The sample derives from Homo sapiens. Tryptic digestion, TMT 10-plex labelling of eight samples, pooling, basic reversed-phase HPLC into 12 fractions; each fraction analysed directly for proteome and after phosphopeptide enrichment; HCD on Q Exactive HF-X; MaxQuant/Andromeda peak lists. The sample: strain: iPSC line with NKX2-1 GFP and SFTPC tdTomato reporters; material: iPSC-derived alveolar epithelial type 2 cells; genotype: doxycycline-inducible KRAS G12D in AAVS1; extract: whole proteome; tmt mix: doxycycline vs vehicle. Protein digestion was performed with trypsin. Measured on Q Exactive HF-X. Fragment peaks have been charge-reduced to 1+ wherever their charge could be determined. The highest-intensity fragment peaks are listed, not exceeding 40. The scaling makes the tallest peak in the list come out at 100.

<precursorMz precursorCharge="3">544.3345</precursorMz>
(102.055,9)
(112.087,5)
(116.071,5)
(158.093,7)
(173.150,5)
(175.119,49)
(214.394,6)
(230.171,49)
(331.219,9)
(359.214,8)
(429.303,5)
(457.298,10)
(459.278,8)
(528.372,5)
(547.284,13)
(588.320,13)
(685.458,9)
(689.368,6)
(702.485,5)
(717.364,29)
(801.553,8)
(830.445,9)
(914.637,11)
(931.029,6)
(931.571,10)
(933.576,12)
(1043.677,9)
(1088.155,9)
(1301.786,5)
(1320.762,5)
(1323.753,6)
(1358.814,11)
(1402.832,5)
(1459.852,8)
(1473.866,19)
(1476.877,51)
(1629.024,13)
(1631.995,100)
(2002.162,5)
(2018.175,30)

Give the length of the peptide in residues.
Peptide length = 10 residues.

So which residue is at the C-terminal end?
Arginine (R).

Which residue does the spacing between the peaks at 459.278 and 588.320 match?
gap=129.042; residue=glutamate (E); residue mass=129.043

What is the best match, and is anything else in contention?
[+229.1629]-TQEEIVAK[+229.1629]VR
ID confidence: 0.99

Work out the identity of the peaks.
102.055 (imm. E), 112.087 (imm. R-NH3), 158.093 (y1-NH3), 175.119 (y1), 230.171 (cleaved tag), 331.219 (b1), 459.278 (b2), 528.372 (int VAK[+229.1629]), 588.320 (b3), 685.458 (y4-NH3), 689.368 (a4), 702.485 (y4), 717.364 (b4), 801.553 (y5), 830.445 (b5), 914.637 (y6), 1043.677 (y7)